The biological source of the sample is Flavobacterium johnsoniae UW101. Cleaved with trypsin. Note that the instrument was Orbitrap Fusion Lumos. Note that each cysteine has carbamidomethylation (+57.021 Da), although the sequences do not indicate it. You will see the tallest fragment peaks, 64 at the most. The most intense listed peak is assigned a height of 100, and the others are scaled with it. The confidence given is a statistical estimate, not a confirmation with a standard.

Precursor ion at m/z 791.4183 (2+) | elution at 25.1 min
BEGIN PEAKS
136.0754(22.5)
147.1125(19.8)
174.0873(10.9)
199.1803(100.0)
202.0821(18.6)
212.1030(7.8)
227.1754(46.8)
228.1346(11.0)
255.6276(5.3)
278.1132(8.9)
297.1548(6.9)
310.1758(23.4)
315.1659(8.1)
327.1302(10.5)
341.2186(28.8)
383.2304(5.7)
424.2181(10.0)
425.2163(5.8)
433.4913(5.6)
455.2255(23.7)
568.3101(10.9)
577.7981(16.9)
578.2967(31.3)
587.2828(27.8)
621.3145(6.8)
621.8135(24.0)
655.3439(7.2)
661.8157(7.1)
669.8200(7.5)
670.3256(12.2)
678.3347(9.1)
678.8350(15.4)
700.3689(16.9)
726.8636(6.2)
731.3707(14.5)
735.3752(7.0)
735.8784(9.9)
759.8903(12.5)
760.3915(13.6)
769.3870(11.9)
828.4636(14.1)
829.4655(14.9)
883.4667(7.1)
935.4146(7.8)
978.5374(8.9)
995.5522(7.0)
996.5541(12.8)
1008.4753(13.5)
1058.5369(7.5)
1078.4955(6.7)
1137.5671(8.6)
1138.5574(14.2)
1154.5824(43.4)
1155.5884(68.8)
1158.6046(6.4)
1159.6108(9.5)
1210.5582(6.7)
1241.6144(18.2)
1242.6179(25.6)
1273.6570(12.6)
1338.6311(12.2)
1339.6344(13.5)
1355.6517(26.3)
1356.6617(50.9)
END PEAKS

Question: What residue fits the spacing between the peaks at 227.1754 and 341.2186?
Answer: gap=114.0432; residue=asparagine (N); residue mass=114.0429

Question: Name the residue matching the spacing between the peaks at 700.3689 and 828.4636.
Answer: The residue matching the gap of 128.0947 is lysine (K), residue mass 128.0950.

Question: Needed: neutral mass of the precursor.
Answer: M = (m/z − 1.00728) × 2 = 1580.822 Da.

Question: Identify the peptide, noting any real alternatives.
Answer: IINSPNDKIYNYK
ID confidence: almost certain

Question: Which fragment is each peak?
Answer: [(199.18, "a2"), (227.18, "b2"), (1154.58, "y9"), (341.22, "b3"), (587.28, "y4"), (1355.65, "y11"), (1242.62, "y10 isotope"), (455.23, "int PNDK"), (310.18, "y2"), (136.08, "immonium Y"), (147.11, "y1"), (202.08, "int NS"), (1241.61, "y10"), (577.80, "y9^2"), (700.37, "y5"), (829.47, "y6 isotope"), (731.37, "int PNDKIY"), (828.46, "y6"), (1339.63, "y11-NH3 isotope"), (1338.63, "y11-NH3"), (670.33, "y11-NH3^2 isotope"), (228.13, "int IN"), (568.31, "int PNDKI"), (174.09, "int NS-CO"), (327.13, "int PND"), (424.22, "y3"), (678.33, "y11^2"), (978.54, "b9-NH3"), (278.11, "int YN"), (1137.57, "y9-NH3"), (315.17, "int INS"), (212.10, "int PN"), (669.82, "y11-NH3^2"), (995.55, "b9"), (297.15, "int INS-H2O"), (621.31, "y10^2"), (1158.60, "b10")]